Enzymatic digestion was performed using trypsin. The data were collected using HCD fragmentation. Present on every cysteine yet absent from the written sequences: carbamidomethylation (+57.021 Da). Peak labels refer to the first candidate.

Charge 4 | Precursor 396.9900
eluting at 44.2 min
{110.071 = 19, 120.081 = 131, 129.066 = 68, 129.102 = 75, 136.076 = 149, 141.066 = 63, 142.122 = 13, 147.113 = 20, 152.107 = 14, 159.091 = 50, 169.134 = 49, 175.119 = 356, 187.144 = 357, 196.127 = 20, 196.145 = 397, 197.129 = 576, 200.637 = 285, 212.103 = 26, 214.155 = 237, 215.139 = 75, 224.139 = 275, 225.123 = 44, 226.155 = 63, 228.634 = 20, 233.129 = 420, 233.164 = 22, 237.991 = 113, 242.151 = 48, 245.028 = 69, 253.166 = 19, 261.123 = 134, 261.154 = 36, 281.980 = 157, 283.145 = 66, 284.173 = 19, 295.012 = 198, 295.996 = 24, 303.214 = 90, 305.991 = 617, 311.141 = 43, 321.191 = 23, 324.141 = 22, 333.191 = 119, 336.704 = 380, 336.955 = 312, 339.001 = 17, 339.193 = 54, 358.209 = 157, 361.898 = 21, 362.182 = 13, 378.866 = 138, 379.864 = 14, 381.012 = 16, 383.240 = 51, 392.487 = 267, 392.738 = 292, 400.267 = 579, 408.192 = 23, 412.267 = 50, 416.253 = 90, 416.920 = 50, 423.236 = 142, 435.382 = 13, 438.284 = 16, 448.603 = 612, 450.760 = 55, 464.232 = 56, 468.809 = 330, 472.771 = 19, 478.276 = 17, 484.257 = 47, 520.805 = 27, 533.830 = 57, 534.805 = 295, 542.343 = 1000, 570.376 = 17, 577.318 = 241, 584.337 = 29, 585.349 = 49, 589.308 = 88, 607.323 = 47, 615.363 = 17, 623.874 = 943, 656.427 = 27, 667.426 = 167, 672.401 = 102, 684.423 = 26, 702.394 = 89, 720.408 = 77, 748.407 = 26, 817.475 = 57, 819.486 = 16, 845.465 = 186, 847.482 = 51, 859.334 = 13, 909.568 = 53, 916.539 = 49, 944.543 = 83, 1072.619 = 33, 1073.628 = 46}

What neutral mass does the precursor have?
The expression (m/z − 1.00728) × 4 evaluates to 1583.931 Da.

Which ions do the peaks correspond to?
[(120.081, "imm F"), (136.076, "imm Y"), (169.134, "internal VP-CO"), (175.119, "y1"), (197.129, "internal VP"), (200.637, "y3^2+"), (214.155, "a2"), (224.139, "b2-H2O"), (225.123, "b2-NH3"), (226.155, "internal PK"), (233.129, "internal PY-CO"), (242.151, "b2"), (261.123, "internal PY"), (283.145, "internal YF-CO"), (303.214, "y2"), (311.141, "internal YF"), (321.191, "b3-H2O"), (336.704, "y11^4+"), (336.955, "y11^4+ isotope"), (361.898, "y9^3+"), (383.240, "y3-NH3"), (392.487, "p-H2O^4+"), (392.738, "p-NH3^4+"), (400.267, "y3"), (408.192, "internal PYF"), (412.267, "y7^2+"), (416.253, "y10^3+"), (438.284, "internal IRPA"), (448.603, "y11^3+"), (450.760, "b7-H2O^2+"), (468.809, "y8^2+"), (484.257, "b4-H2O"), (533.830, "y9-NH3^2+"), (534.805, "b9-H2O^2+"), (542.343, "y9^2+"), (570.376, "y5"), (584.337, "b10-H2O^2+"), (615.363, "y10-NH3^2+"), (623.874, "y10^2+"), (667.426, "y6"), (672.401, "y11^2+")]

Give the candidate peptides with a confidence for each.
QLPYFIRPAVPKR, probability 99%